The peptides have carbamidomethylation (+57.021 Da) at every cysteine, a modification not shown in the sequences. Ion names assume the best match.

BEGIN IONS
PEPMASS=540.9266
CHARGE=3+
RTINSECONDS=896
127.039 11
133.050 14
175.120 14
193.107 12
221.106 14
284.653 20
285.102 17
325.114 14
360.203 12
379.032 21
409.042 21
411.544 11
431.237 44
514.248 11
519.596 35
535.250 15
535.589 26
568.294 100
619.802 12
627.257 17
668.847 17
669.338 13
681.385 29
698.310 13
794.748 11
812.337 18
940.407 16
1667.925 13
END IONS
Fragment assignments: [(175.120, "y1 +R"), (360.203, "y3 +AN"), (431.237, "y4 +A"), (568.294, "y5 +H"), (284.653, "y5^2+"), (681.385, "y6 +I"), (668.847, "y12^2+"), (285.102, "b2 +HM(ox)"), (627.257, "b5 +VEN"), (698.310, "b6 +A"), (812.337, "b7 +N"), (940.407, "b8 +Q"), (221.106, "b2-CH4SO"), (519.596, "precursor-CH4SO^3+"), (535.250, "precursor-NH3^3+"), (535.589, "precursor-NH3^3+ 13C")]
Sequences that fit:
* HM(ox)VENANQIHAANR: confident, 99%
PTMs: oxidation on M2; Share of listed intensity explained: 71%; Cleavages seen: 9 of 13; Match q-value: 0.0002; Organism: Aspergillus oryzae; Neutral mass: 1619.758 Da; Order not shown by the fragments: H1-M2, V3-N5, A12-N13

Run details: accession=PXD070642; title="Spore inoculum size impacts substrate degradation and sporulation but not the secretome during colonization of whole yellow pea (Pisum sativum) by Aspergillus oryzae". The study covers Lathyrus oleraceus and Aspergillus oryzae RIB40. Sample conditions: material: aqueous extract of colonized pea; time: 7 days; medium: whole yellow pea (solid-state fermentation). Digestion enzyme: trypsin. Acquisition instrument: Orbitrap Exploris 480.